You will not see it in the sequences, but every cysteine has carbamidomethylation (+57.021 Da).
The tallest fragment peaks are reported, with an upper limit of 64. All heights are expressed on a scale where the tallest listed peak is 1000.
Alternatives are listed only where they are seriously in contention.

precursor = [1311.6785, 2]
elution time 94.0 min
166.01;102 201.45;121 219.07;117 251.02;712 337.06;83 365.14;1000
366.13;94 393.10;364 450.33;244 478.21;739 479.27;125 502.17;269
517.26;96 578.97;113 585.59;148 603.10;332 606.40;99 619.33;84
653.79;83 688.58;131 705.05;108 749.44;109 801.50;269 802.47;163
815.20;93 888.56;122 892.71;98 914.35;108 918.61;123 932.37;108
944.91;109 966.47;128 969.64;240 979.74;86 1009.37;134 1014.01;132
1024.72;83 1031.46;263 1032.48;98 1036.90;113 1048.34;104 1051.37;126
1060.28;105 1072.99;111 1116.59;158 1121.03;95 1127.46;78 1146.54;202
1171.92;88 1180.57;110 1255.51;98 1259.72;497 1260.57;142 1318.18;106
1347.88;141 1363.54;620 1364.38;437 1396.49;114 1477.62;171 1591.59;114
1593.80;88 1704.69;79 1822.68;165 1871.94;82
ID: IHNIPLIMVDIPFSNTVDTPEEK (99%)
Theoretical neutral mass: 2621.3411 Da | Precursor mass error: +0.5 ppm | Share of listed intensity explained: 60% | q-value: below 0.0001 | Source protein: R-phenyllactate dehydratase, medium subunit (fldB, D6GTN5) | Location: 146-168 | Species: Filifactor alocis
Assigned peaks:
166.01;102[?] 201.45;121[?] 219.07;117[?] 251.02;712[b2] 337.06;83[a3] 365.14;1000[b3]
366.13;94[b3 M+1] 393.10;364[?] 450.33;244[a4] 478.21;739[b4] 479.27;125[b4 M+1] 502.17;269[y4]
517.26;96[?] 578.97;113[?] 585.59;148[?] 603.10;332[y5] 606.40;99[?] 619.33;84[?]
653.79;83[?] 688.58;131[b6] 705.05;108[?] 749.44;109[?] 801.50;269[b7] 802.47;163[b7 M+1]
815.20;93[?] 888.56;122[?] 892.71;98[?] 914.35;108[b8-H2O] 918.61;123[y8] 932.37;108[b8]
944.91;109[?] 966.47;128[?] 969.64;240[?] 979.74;86[?] 1009.37;134[?] 1014.01;132[?]
1024.72;83[y18²⁺] 1031.46;263[b9] 1032.48;98[?] 1036.90;113[?] 1048.34;104[?] 1051.37;126[?]
1060.28;105[?] 1072.99;111[y19²⁺] 1116.59;158[?] 1121.03;95[?] 1127.46;78[?] 1146.54;202[b10]
1171.92;88[?] 1180.57;110[?] 1255.51;98[?] 1259.72;497[b11] 1260.57;142[b11 M+1] 1318.18;106[?]
1347.88;141[?] 1363.54;620[y12] 1364.38;437[y12 M+1] 1396.49;114[?] 1477.62;171[?] 1591.59;114[y14]
1593.80;88[?] 1704.69;79[b15] 1822.68;165[?] 1871.94;82[?]

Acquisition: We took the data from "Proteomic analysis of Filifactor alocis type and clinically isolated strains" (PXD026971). Sample: Filifactor alocis. Sample details: material: cells; medium: fastidious anaerobe agar; time: 3 days; extract: tryptic digest (PreOmics iST). Proteins were cut into peptides with trypsin. MS/MS on Orbitrap Fusion, fragmentation by HCD. Fragment masses are of low resolution, good to about 0.5 m/z.